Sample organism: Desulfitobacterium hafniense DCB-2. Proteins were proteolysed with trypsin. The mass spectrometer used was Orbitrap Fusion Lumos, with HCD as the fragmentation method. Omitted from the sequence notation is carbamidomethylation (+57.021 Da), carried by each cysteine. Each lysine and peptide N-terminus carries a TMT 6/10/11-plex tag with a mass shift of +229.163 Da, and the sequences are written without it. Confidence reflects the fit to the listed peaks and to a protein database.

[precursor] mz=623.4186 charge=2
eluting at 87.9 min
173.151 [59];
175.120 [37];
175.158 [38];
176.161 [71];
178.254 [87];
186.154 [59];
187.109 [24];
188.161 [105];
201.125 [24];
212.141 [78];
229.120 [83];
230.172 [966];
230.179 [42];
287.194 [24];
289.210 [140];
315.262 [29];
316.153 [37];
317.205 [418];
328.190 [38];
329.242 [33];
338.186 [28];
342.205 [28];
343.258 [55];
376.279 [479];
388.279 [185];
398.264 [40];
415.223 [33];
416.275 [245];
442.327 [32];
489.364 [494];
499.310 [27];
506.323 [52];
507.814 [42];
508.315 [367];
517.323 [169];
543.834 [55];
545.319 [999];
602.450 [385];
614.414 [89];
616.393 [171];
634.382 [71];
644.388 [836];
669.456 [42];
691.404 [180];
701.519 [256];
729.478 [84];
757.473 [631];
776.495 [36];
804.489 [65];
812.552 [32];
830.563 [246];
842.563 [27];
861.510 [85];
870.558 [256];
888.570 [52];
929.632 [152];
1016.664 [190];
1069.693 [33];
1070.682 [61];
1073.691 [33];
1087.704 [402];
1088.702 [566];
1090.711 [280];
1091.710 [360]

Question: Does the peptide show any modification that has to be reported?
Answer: No, there is none to report.

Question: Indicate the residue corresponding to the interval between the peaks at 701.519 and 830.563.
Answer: A difference of 129.044 is observed; it matches glutamate (E), residue mass 129.043.

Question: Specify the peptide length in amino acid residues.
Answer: A total of 7 residues.

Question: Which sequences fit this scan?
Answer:
1. SVEVILK	very high

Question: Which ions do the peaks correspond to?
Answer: 201.125 [internal-VE-CO]; 229.120 [internal-VE]; 230.172 [intact tag]; 289.210 [a1]; 317.205 [b1]; 328.190 [internal-VEV]; 342.205 [internal-EVI]; 376.279 [y1]; 388.279 [a2]; 398.264 [b2-H2O]; 416.275 [b2]; 489.364 [y2]; 517.323 [a3]; 545.319 [b3]; 602.450 [y3]; 614.414 [prec-H2O^2]; 616.393 [a4]; 644.388 [b4]; 701.519 [y4]; 729.478 [a5]; 757.473 [b5]; 812.552 [y5-H2O]; 830.563 [y5]; 842.563 [a6]; 870.558 [b6]; 929.632 [y6]

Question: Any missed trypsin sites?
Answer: No.